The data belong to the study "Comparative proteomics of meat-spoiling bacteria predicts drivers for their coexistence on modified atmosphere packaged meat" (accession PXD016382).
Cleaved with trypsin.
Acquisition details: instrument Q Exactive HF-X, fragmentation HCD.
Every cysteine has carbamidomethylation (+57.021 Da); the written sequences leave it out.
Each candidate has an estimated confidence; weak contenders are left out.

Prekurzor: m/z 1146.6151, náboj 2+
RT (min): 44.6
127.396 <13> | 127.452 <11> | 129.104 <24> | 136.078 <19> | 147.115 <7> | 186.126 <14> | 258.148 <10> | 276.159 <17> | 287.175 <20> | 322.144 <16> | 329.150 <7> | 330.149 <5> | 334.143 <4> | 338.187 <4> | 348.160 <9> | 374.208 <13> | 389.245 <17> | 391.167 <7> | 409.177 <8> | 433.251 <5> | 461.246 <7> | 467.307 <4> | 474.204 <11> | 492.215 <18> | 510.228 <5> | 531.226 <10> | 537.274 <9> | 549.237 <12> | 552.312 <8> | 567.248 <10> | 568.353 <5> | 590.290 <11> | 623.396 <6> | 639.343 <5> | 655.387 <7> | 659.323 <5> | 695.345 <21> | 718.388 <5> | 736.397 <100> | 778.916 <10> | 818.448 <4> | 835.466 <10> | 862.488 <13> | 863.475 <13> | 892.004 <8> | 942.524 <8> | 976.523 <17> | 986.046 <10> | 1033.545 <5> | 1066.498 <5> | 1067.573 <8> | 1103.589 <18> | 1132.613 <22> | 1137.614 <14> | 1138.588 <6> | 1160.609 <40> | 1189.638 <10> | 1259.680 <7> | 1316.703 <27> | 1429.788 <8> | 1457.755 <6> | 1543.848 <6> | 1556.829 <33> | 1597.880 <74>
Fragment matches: 147.115 y1 +K | 276.159 y2 +E | 389.245 y3 +I | 552.312 y4 +Y | 639.343 y5 +S | 736.397 y6 +P | 835.466 y7 +V | 1103.589 y10 +PGN | 1160.609 y11 +G | 1259.680 y12 +V | 1316.703 y13 +G | 1429.788 y14 +L | 1597.880 y16 +PA | 892.004 y18++ +GK | 942.524 y19++ +T | 986.046 y20++ +S | 1067.573 y21++ +Y | 322.144 b3 +SAY | 409.177 b4 +S | 510.228 b5 +T | 567.248 b6 +G | 695.345 b7 +K | 976.523 b10 +PAL | 1033.545 b11 +G | 1132.613 b12 +V | 1189.638 b13 +G | 1457.755 b16 +PGN | 1556.829 b17 +V | 778.916 b17++ | 129.104 y1-H2O | 258.148 y2-H2O | 718.388 y6-H2O | 818.448 y7-NH3 | 391.167 b4-H2O | 492.215 b5-H2O | 549.237 b6-H2O | 1137.614 parent-H2O++ | 186.126 internal GK | 287.175 internal TGK | 330.149 internal PSY-H2O | 348.160 internal PSY | 374.208 internal STGK | 461.246 internal PSYI | 590.290 internal PSYIE | 136.078 immonium Y
Proposed peptide: SAYSTGKPALGVGPGNVPSYIEK (99%)
PTMs: none | Theoretical neutral mass: 2291.1798 Da | Explained intensity: 84% | Measured neutral mass: 2291.216 Da | Order not shown by the fragments: S1-A2, P8-A9, P14-N16